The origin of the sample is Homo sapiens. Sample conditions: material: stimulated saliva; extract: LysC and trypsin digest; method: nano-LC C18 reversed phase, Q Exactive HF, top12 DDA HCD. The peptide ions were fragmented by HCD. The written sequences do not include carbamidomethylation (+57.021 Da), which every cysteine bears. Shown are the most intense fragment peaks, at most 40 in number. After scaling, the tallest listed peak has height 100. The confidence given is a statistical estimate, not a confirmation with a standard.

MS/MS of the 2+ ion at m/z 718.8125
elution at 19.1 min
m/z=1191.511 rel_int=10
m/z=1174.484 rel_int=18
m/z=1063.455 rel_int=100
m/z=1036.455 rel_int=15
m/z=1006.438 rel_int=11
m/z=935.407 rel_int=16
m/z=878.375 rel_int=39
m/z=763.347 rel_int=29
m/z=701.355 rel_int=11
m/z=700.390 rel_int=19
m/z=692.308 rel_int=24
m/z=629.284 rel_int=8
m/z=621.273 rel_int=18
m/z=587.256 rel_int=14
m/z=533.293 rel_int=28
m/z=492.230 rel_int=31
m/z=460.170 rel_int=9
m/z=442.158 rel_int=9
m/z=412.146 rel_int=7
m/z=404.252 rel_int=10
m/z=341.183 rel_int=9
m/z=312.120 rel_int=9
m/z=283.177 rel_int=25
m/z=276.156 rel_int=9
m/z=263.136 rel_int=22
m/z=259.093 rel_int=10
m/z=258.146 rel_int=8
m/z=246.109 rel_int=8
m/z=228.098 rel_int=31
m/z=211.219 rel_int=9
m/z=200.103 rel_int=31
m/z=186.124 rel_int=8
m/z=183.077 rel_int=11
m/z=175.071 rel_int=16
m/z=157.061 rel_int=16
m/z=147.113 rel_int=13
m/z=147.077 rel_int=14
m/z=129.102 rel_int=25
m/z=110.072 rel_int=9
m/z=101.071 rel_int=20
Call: SSAQGQDAAQ(deam)SEEK (confident, 99%)
Precursor error: +2.9 ppm; Matched intensity: 68%; Organism: Homo sapiens; Precursor neutral mass: 1435.610 Da; Stretches of unproven order: S11-E12
Peaks accounted for: {"y10+": 1063.455, "y8+": 878.375, "AQ internal": 200.103, "b3-H2O+": 228.098, "y4+": 492.230, "y7+": 763.347, "y1-H2O+": 129.102, "y6+": 692.308, "imm(Q)": 101.071, "y5+": 621.273, "y11-NH3+": 1174.484, "b2-H2O+": 157.061, "b2+": 175.071, "y11-H2O++": 587.256, "a2+": 147.077, "y1+": 147.113, "y9+": 1006.438, "y11+": 1191.511, "EE internal": 259.093, "y2+": 276.156, "y2-H2O+": 258.146, "b3+": 246.109}